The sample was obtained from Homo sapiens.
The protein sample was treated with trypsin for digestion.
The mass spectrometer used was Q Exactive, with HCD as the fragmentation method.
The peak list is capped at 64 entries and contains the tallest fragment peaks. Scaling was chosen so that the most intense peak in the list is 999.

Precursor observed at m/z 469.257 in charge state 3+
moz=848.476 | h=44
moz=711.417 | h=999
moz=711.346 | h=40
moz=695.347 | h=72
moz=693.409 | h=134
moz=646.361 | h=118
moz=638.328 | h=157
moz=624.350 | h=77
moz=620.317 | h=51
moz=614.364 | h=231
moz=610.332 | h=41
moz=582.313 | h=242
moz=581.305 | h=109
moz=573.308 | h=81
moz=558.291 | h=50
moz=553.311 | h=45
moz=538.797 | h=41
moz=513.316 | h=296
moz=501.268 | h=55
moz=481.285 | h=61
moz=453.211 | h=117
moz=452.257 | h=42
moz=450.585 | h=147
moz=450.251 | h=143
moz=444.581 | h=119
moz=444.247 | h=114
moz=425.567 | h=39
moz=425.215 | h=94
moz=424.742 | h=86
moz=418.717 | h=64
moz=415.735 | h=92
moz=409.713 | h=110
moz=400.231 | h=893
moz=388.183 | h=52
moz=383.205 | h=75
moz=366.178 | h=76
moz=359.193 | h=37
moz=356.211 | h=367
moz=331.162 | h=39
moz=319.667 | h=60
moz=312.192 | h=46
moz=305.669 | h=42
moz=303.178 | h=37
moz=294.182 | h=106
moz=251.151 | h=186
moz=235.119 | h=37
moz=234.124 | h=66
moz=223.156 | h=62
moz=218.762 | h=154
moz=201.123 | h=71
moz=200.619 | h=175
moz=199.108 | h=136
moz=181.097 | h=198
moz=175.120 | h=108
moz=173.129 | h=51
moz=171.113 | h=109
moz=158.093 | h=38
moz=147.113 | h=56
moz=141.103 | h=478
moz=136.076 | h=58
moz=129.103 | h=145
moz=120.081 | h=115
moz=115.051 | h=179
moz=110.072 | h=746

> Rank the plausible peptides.
K[GG]SDLHPTLPAGR
Chance of being right: 99%

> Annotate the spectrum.
711.417 [y(7)]; 400.231 [y(4)]; 110.072 [immonium H]; 356.211 [y(7)++]; 513.316 [y(5)]; 582.313 [y(11)++]; 614.364 [y(6)]; 181.097 [int PT-H2O]; 251.151 [int LH]; 200.619 [y(4)++]; 199.108 [int PT]; 693.409 [y(7)-H2O]; 453.211 [int SDLH]; 171.113 [int PT-CO]; 175.120 [y(1)]; 294.182 [int PTL-H2O]; 415.735 [y(8)-H2O++]; 424.742 [y(8)++]; 573.308 [y(11)-H2O++]; 366.178 [int DLH]; 383.205 [y(4)-NH3]; 695.347 [b(5)]; 201.123 [y(4)++ M+1]; 223.156 [int LH-CO]; 481.285 [y(9)++]; 558.291 [b(4)]; 312.192 [int PTL]; 848.476 [y(8)]; 538.797 [y(10)++]; 158.093 [y(1)-NH3]; 303.178 [y(3)]; 235.119 [int HP]